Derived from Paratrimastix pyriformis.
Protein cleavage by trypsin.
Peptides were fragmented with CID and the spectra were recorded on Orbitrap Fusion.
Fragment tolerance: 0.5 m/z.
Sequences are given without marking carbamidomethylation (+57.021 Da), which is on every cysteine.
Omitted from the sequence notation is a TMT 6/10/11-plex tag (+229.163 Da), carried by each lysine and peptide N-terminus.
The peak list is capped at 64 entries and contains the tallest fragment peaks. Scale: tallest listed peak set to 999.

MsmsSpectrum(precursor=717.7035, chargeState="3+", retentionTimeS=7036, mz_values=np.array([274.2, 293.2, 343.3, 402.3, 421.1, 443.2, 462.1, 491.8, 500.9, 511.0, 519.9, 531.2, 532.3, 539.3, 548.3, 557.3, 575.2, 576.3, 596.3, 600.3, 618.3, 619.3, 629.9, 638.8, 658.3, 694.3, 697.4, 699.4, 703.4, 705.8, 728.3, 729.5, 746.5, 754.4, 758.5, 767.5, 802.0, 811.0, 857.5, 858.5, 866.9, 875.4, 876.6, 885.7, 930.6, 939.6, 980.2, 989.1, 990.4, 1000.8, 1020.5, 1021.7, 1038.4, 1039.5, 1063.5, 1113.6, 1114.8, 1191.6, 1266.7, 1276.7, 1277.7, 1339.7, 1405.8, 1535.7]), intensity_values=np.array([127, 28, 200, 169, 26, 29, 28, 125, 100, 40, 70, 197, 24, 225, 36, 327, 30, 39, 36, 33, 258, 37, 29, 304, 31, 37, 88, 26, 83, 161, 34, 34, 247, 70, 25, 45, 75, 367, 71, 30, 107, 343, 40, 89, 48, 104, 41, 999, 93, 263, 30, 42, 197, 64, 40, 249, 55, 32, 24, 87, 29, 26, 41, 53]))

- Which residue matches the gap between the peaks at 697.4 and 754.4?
  The gap amounts to 57.0; the matching residue is glycine (G) at residue mass 57.0.

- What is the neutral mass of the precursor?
  The m/z less the proton mass (1.00728), all multiplied by 3, is 2150.089 Da.

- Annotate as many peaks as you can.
  274.2 = y2; 402.3 = y3; 531.2 = y4; 618.3 = y5; 746.5 = y6; 875.4 = y7; 1038.4 = y8; 519.9 = y8(2+); 576.3 = y9(2+); 1266.7 = y10; 699.4 = y11(2+); 343.3 = b1; 539.3 = b3; 596.3 = b4; 697.4 = b5; 754.4 = b6; 885.7 = b7; 500.9 = b8(2+); 1113.6 = b9; 557.3 = b9(2+); 1276.7 = b10; 638.8 = b10(2+); 1405.8 = b11; 703.4 = b11(2+); 767.5 = b12(2+); 811.0 = b13(2+); 939.6 = b15(2+); 989.1 = b16(2+); 600.3 = y5-H2O; 1020.5 = y8-H2O; 491.8 = b8-H2O(2+); 548.3 = b9-H2O(2+); 629.9 = b10-H2O(2+); 758.5 = b12-H2O(2+); 802.0 = b13-H2O(2+); 930.6 = b15-H2O(2+); 980.2 = b16-H2O(2+); 532.3 = y4 13C; 619.3 = y5 13C; 876.6 = y7 13C; 1039.5 = y8 13C; 1114.8 = b9 13C; 1277.7 = b10 13C

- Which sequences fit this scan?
  LPVGTGMDLYEQSEQVR
Certainty: firm
Competing matches: nothing close

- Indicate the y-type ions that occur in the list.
  y2, y3, y4, y5, y6, y7, y8, y9, y10 and y11.

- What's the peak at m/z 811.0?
  The ion at m/z 811.0 is b13(2+), corresponding to the first 13 residues (LPVGTGMDLYEQS), charge 2+.

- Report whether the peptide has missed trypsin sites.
  No, none.